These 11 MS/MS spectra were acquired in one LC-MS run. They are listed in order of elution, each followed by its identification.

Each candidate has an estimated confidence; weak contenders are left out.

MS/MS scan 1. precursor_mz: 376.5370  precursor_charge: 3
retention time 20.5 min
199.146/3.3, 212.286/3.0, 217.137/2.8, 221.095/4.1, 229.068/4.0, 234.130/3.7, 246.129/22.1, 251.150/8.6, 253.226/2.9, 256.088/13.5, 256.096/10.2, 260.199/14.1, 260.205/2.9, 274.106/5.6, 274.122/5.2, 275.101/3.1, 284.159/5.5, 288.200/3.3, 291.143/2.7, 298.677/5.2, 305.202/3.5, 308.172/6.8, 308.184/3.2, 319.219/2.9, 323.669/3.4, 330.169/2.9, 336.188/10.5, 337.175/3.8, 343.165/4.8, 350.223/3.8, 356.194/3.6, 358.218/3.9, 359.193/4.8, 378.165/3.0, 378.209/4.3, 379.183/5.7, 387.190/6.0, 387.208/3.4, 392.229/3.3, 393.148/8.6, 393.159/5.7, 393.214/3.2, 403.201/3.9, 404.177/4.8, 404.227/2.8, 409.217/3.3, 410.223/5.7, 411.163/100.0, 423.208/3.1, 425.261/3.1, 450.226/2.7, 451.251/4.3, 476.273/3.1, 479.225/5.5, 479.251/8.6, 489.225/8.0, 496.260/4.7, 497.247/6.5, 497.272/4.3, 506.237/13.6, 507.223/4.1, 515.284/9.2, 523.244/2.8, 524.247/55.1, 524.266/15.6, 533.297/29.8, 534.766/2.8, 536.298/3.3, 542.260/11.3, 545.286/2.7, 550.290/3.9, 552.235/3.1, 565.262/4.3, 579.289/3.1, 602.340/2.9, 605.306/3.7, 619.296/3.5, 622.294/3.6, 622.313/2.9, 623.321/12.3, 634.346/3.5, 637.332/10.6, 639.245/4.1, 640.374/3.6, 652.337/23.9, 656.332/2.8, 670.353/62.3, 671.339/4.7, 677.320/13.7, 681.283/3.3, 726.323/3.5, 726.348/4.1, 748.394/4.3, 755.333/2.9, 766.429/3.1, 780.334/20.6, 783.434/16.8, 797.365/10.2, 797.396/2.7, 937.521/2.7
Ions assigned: 260.199 y2, 476.273 y4, 533.297 y5, 670.353 y6, 783.434 y7, 392.229 y7^2, 652.337 b6, 515.284 y5-18, 766.429 y7-17, 256.096 int GTD-18, 274.106 int GTD, 308.172 int IHG, 330.169 int TDL, 350.223 int VIH, 387.190 int GTDL, 387.208 int C(+71.04)VI, 411.163 int HGTD, 524.266 int C(+71.04)VIH
Proposed sequence: AC(+71.04)VIHGTDLK 0.98
PTMs: propionamide on C2; Precursor error: +7.7 ppm; Backbone bonds with an ion: 5 of 9; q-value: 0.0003

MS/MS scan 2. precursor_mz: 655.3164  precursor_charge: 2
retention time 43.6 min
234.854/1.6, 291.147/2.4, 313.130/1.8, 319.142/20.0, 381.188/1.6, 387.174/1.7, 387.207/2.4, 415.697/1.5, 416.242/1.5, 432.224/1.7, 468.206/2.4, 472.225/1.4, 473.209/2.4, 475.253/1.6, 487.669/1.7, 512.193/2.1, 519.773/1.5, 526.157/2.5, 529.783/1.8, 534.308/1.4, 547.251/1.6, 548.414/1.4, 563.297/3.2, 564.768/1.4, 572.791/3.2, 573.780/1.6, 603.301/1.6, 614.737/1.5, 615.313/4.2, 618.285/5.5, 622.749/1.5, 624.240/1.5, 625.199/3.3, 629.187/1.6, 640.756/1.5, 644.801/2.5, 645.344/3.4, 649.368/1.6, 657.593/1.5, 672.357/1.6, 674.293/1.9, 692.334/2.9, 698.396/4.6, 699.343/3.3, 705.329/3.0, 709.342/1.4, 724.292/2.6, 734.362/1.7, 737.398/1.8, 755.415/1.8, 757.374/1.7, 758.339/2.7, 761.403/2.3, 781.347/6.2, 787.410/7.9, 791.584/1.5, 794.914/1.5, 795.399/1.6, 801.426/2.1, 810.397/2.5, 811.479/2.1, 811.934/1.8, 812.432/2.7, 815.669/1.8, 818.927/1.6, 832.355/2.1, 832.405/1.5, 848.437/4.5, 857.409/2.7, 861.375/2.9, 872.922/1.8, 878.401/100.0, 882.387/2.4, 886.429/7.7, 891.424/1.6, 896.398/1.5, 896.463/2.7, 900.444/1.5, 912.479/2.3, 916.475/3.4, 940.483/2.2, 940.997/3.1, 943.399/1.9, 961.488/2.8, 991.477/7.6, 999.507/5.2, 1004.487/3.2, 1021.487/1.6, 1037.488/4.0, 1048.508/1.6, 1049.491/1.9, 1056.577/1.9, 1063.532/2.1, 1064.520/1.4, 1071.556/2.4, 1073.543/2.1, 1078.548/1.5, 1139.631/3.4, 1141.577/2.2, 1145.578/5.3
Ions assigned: 547.251 y4, 618.285 y5, 781.347 y6, 878.401 y7, 991.477 y8, 319.142 b3, 432.224 b4, 692.334 b6, 861.375 y7-17, 291.147 a3
Proposed sequence: GNFIPYANEER 0.99
PTMs: none; Precursor error: +6.4 ppm; Backbone bonds with an ion: 5 of 10; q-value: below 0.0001

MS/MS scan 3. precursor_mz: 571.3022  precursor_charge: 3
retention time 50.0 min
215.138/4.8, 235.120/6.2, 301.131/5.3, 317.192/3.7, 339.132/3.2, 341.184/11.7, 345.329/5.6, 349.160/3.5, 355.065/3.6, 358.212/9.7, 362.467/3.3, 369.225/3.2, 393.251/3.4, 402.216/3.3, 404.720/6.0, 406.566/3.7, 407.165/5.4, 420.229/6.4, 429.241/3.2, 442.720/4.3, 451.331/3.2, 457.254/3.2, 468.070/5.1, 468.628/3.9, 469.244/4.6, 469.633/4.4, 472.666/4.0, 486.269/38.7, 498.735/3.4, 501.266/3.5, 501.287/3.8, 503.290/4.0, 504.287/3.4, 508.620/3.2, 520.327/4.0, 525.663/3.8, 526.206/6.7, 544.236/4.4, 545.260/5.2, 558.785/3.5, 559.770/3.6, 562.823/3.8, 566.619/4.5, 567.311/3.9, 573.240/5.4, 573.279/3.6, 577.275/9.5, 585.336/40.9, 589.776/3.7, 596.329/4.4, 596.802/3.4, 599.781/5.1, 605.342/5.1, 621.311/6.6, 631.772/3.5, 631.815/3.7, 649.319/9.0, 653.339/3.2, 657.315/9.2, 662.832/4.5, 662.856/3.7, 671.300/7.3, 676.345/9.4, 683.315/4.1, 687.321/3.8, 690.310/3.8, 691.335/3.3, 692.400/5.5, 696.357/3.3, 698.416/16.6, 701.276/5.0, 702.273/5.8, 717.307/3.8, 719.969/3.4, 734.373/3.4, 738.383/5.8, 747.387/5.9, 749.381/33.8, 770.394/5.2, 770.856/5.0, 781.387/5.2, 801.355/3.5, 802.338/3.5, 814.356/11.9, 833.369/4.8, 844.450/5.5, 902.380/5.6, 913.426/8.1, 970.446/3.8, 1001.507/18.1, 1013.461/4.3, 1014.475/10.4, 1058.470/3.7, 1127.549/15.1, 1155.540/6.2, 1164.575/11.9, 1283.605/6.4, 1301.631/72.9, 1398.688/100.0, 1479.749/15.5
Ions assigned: 358.212 y3, 429.241 y4, 486.269 y5, 585.336 y6, 698.416 y7, 1001.507 y9, 501.266 y9^2, 1164.575 y10, 1301.631 y11, 1398.688 y12, 749.381 y13^2, 215.138 b2, 1014.475 b8, 1127.549 b9, 341.184 y3-17, 469.244 y5-17, 235.120 y5-17^2, 1283.605 y11-18, 691.335 y12-17^2, 1479.749 y13-18, 393.251 b4-18, 498.735 b8-18^2, 301.131 int HY, 701.276 int PHYC(+71.04)E, 814.356 int PHYC(+71.04)EL
Proposed sequence: TLVPHYC(+71.04)ELVGANPK 0.99
PTMs: propionamide on C7; Precursor error: +4.9 ppm; Backbone bonds with an ion: 10 of 14; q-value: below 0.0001

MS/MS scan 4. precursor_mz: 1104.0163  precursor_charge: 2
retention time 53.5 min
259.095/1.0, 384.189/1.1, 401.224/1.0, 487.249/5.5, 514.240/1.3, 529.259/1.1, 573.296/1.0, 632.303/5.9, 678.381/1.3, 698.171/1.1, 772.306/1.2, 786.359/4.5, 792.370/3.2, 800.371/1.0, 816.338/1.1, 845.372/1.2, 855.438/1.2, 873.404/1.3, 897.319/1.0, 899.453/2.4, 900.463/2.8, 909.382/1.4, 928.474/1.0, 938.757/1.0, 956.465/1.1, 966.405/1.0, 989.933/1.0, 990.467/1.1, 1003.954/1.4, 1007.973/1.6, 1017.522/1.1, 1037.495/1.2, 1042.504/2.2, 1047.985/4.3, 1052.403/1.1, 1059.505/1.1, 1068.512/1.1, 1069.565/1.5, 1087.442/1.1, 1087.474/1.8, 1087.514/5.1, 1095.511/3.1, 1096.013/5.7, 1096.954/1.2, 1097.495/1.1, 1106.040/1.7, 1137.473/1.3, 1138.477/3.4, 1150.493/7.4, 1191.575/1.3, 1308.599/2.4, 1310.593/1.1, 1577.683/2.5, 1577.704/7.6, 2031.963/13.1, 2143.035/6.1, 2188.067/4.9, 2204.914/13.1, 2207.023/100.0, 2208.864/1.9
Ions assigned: 487.249 y4, 909.382 y8, 1138.477 y10, 1308.599 y12, 786.359 b8, 899.453 b9, 956.465 b10, 1069.565 b11, 1007.973 y19-18^2, 928.474 a10, 1095.511 precursor-17^2, 2207.023 precursor, 1096.013 precursor-17^2 13C
Proposed sequence: SSPGTQDLLGIQTGM(+15.99)M(+15.99)APENK 0.90
PTMs: oxidation on M15 and oxidation on M16; Precursor error: -3.0 ppm; Backbone bonds with an ion: 6 of 20; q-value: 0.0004

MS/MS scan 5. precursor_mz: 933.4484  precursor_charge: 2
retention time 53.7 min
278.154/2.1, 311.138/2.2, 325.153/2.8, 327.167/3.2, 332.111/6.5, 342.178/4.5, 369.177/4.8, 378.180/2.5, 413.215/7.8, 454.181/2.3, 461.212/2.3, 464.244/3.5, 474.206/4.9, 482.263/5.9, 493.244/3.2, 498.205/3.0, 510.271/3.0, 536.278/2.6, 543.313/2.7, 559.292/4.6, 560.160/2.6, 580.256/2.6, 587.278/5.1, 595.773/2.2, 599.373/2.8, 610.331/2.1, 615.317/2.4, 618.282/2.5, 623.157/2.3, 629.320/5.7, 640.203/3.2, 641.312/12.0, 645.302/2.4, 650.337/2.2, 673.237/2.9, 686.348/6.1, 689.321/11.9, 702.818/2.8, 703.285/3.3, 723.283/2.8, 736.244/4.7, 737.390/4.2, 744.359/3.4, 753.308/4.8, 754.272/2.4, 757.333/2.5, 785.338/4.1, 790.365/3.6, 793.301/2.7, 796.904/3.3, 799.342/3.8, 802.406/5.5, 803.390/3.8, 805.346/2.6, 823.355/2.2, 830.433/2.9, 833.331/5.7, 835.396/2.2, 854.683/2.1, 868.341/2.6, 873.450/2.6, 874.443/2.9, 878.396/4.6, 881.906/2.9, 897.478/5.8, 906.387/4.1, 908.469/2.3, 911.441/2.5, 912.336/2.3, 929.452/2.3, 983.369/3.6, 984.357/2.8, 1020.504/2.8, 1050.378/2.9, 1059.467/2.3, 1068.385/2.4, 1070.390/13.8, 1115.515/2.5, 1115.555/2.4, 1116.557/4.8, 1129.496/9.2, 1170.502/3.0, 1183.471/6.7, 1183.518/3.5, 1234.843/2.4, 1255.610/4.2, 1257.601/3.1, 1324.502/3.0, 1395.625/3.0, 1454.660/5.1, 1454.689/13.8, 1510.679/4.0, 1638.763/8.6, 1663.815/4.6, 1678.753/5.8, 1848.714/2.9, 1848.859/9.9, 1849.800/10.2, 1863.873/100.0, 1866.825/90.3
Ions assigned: 278.154 y2, 641.312 y5, 1129.496 y9, 1638.763 y14, 342.178 b3, 413.215 b4, 510.271 b5, 737.390 b7, 868.341 y7-17, 325.153 b3-17, 493.244 b5-17
Proposed sequence: NLNAPVQPFEDPEHMK 0.90
PTMs: none; Precursor error: +2.4 ppm; Backbone bonds with an ion: 7 of 15; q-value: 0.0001

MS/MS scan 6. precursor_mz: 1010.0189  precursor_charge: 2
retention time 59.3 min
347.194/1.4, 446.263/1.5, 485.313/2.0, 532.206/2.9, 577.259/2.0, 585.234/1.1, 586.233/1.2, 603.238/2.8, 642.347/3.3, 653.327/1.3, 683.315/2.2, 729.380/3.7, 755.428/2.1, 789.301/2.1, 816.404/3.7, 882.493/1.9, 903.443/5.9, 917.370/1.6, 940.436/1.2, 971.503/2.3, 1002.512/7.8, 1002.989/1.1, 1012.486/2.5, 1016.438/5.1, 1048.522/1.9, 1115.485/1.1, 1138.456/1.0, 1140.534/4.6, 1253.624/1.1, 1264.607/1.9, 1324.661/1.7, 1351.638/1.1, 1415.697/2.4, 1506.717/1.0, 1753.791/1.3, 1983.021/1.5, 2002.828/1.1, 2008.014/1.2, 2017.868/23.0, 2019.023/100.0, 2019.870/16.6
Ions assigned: 577.259 y5, 1048.522 y10, 1264.607 y12, 1506.717 y14, 642.347 b6, 755.428 b7, 971.503 b9, 2019.023 precursor
Proposed sequence: AKEALELTDTGLLSGSEER 0.90
PTMs: none; Precursor error: +3.2 ppm; Backbone bonds with an ion: 5 of 18; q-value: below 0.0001

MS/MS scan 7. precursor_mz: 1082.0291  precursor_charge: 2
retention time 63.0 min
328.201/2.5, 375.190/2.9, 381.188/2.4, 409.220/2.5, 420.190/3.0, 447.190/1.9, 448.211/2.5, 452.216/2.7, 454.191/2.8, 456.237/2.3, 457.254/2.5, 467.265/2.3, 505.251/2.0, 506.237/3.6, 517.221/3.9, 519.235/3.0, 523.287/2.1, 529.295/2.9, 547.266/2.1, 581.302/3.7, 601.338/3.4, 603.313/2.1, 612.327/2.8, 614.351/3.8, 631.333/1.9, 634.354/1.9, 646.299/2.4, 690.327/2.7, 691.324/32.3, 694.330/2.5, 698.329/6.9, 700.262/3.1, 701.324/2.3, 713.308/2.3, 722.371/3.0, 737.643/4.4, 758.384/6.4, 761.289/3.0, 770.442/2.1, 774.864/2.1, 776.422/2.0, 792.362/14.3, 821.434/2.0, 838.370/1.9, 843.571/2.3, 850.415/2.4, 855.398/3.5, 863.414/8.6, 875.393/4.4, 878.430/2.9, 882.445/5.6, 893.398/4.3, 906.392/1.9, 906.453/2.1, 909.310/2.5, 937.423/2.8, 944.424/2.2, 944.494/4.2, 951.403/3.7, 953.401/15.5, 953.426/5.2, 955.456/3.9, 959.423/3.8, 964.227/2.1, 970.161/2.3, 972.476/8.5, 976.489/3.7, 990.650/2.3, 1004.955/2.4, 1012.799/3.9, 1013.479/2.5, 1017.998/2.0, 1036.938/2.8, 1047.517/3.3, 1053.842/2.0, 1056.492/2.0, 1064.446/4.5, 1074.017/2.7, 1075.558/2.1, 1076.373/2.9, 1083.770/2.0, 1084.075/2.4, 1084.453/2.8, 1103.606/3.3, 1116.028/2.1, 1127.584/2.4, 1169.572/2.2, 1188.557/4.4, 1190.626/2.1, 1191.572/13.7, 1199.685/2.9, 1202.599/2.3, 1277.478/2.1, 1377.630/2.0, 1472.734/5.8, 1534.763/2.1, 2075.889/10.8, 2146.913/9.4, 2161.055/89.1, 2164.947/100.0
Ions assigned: 691.324 y6, 792.362 y7, 976.489 y9, 1047.517 y10, 1191.572 y12, 758.384 b6, 972.476 b8, 1472.734 b14, 694.330 y14-18^2, 855.398 b7-18, 955.456 b8-17
Proposed sequence: IQC(+71.04)TLQDVGSALATPC(+71.04)SSAR 0.90
PTMs: propionamide on C3 and propionamide on C16; Precursor error: -1.1 ppm; Backbone bonds with an ion: 6 of 19; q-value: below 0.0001

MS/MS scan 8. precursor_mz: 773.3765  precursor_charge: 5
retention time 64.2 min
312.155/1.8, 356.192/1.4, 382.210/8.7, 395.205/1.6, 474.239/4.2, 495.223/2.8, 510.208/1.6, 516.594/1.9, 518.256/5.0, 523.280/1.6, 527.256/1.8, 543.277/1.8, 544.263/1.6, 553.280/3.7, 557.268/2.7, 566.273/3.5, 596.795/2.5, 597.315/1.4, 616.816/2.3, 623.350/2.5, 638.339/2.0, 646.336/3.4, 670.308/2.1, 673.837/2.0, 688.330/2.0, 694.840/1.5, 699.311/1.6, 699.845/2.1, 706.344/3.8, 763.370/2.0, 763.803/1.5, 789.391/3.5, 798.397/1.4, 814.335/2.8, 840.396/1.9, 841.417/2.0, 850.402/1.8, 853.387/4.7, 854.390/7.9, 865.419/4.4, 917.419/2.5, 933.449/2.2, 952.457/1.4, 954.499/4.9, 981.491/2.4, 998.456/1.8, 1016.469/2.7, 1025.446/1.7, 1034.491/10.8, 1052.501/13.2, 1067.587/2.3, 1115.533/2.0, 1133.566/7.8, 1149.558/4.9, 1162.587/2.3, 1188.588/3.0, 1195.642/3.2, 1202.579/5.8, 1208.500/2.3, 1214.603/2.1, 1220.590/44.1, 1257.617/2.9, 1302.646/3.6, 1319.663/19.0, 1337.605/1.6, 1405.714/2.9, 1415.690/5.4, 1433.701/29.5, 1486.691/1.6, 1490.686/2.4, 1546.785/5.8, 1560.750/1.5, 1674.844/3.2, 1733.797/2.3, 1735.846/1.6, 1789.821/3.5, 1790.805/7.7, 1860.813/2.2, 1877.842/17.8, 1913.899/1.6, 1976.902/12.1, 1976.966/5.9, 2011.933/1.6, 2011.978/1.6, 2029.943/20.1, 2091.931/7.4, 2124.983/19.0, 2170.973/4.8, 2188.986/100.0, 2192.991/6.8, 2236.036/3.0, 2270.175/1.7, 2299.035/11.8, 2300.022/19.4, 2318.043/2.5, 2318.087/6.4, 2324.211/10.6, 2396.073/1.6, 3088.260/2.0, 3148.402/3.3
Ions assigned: 495.223 y5, 699.311 y7, 853.387 y9, 981.491 y10, 688.330 y13^2, 1490.686 y14, 1733.797 y16, 1790.805 y17, 1877.842 y18, 1976.902 y19, 2091.931 y20, 2188.986 y21, 706.344 b7, 1052.501 b11, 1149.558 b12, 1220.590 b13, 1319.663 b14, 1433.701 b15, 1546.785 b16, 1674.844 b17, 789.391 y9-64, 518.256 y11-17^2, 1860.813 y18-17, 2124.983 y21-64, 2170.973 y21-18, 2299.035 y22-18, 2300.022 y22-17, 933.449 b10-18, 1034.491 b11-18, 566.273 b12-18^2, 1202.579 b13-18, 1415.690 b15-18, 1405.714 a15, 312.155 int PDV, 356.192 int NIQ, 382.210 int PAVN, 395.205 int VHAS, 510.208 int DWHA, 523.280 int WHAK, 623.350 int PAVNIQ
Proposed sequence: SPSPTVHASSTPAVNIQPDVSGGWDWHAKPGGFGM(+15.99)GSK 0.90; alternatively SPSPTVHASSTPAVNIQPDVSGGWDWAHKPGGFGM(+15.99)GSK 0.10
PTMs: oxidation on M35; Precursor error: +7.6 ppm; Backbone bonds with an ion: 19 of 37; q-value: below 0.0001

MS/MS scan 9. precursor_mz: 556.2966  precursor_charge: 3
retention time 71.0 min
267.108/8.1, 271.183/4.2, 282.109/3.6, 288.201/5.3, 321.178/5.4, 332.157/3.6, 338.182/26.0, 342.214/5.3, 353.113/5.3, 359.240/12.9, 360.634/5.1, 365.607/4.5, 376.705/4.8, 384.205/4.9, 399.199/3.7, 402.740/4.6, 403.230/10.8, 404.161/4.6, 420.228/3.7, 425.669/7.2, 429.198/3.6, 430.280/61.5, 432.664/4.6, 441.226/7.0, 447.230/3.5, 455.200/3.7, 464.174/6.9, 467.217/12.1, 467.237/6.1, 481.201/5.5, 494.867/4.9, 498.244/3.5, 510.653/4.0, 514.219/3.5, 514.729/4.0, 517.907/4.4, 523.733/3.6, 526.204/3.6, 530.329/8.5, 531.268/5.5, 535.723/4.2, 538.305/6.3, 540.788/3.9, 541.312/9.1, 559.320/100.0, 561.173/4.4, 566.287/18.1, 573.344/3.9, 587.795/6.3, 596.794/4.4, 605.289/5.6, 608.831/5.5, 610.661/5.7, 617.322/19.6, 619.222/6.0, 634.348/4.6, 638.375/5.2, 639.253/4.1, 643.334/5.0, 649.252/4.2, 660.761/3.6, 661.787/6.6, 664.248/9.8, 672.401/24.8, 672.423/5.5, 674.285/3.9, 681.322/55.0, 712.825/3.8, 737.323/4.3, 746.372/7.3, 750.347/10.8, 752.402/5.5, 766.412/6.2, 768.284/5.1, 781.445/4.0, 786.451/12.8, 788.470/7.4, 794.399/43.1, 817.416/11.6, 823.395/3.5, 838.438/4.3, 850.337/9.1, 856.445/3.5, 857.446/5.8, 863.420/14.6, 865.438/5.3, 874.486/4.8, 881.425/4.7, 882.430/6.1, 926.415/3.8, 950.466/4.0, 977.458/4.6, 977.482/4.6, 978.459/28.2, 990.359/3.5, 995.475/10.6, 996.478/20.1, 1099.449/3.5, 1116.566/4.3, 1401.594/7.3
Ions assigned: 288.201 y2, 359.240 y3, 430.280 y4, 559.320 y5, 672.401 y6, 786.451 y7, 338.182 b3, 467.217 b4, 566.287 b5, 681.322 b6, 794.399 b7, 881.425 b8, 441.226 b8^2, 995.475 b9, 498.244 b9^2, 342.214 y3-17, 541.312 y5-18, 856.445 y8-17, 332.157 b6-18^2, 863.420 b8-18, 977.458 b9-18, 978.459 b9-17, 766.412 a7, 267.108 int HE, 481.201 int HEVD
Proposed sequence: SIHEVDISNLEAALR 0.99
PTMs: none; Precursor error: -0.4 ppm; Backbone bonds with an ion: 11 of 14; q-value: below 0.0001

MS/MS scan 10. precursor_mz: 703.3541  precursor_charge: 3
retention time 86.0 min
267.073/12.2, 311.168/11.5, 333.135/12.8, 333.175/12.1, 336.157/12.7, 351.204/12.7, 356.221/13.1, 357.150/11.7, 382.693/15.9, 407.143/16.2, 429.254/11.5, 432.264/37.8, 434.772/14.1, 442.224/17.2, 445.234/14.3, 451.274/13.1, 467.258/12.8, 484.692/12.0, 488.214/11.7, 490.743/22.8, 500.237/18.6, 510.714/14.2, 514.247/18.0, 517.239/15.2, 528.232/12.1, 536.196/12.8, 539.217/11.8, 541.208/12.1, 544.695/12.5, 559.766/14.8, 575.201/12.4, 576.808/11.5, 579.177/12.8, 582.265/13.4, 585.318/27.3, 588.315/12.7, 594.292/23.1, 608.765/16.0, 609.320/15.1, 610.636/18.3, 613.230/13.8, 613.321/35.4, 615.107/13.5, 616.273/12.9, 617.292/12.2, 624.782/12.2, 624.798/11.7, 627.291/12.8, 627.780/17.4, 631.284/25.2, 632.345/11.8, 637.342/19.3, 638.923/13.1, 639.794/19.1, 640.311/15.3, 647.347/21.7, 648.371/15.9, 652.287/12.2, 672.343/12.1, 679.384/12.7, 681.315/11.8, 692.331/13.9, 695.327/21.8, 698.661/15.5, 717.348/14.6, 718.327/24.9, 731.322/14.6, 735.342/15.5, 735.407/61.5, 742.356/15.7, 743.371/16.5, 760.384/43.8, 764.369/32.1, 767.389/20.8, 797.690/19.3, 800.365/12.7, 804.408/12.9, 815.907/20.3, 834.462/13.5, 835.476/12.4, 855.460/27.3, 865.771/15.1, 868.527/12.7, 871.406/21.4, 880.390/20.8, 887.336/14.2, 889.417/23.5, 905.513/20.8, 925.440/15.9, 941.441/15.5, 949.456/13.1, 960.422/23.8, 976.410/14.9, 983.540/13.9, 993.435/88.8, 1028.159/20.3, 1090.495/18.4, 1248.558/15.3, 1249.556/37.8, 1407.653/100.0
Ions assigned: 764.369 y6, 382.693 y6^2, 993.435 y8, 627.291 y10^2, 500.237 b4, 613.321 b5, 855.460 b7, 976.410 y8-17, 488.214 y8-18^2
Proposed sequence: LEQEILEFINDNNNQFK 0.90
PTMs: none; Precursor error: +8.7 ppm; Backbone bonds with an ion: 5 of 16; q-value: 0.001

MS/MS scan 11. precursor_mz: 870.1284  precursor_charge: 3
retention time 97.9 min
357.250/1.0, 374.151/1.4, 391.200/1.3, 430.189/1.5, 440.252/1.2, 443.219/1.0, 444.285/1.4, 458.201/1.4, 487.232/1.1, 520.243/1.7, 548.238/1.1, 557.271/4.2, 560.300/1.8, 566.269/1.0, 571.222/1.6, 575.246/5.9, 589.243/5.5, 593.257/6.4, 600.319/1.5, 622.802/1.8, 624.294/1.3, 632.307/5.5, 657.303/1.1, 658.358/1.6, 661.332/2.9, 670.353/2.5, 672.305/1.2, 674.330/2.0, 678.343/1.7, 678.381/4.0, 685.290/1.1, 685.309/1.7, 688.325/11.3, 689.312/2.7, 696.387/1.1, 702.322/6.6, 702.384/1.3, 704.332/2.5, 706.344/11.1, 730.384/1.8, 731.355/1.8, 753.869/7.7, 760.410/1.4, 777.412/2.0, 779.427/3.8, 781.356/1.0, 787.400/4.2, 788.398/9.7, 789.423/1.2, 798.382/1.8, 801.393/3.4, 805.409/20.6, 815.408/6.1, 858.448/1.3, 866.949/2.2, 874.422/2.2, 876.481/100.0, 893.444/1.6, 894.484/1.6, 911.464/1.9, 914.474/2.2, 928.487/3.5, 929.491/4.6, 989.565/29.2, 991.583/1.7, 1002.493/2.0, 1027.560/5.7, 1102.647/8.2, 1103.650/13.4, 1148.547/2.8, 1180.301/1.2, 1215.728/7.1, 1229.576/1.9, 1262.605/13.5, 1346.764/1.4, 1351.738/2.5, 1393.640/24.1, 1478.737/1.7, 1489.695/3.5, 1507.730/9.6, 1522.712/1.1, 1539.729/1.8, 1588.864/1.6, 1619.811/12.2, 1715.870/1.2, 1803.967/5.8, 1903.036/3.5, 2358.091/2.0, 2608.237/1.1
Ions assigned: 357.250 y3, 444.285 y4, 678.381 y6, 779.427 y7, 876.481 y8, 989.565 y9, 1102.647 y10, 1215.728 y11, 1346.764 y12, 1588.864 y14, 1803.967 y16, 1903.036 y17, 430.189 b4, 593.257 b5, 706.344 b6, 805.409 b7, 1148.547 b10, 1262.605 b11, 1393.640 b12, 1619.811 b14, 575.246 b5-18, 688.325 b6-18, 689.312 b6-17, 787.400 b7-18, 874.422 b8-18, 1002.493 b9-18, 1489.695 b13-17, 1715.870 b15-17, 678.343 a6, 777.412 a7, 374.151 int QNM, 391.200 int NYL, 458.201 int SQQN, 487.232 int QNML, 520.243 int PTSFS
Proposed sequence: ESVNYLVSQQNMLLIPTSFSPLK 0.99
PTMs: none; Precursor error: +0.6 ppm; Backbone bonds with an ion: 15 of 22; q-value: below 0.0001

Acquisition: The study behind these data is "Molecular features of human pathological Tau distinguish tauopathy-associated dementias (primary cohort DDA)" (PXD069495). The origin of the sample is Homo sapiens. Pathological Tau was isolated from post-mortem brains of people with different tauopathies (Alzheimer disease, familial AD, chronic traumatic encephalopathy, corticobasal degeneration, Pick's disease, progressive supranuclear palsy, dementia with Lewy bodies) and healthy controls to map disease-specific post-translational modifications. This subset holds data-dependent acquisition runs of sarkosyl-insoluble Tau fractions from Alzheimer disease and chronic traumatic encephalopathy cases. Experimental condition: material: cerebral cortex; clinical group: chronic traumatic encephalopathy; extract: sarkosyl-insoluble fraction. Protease used: trypsin. Mass spectrometer: timsTOF Pro.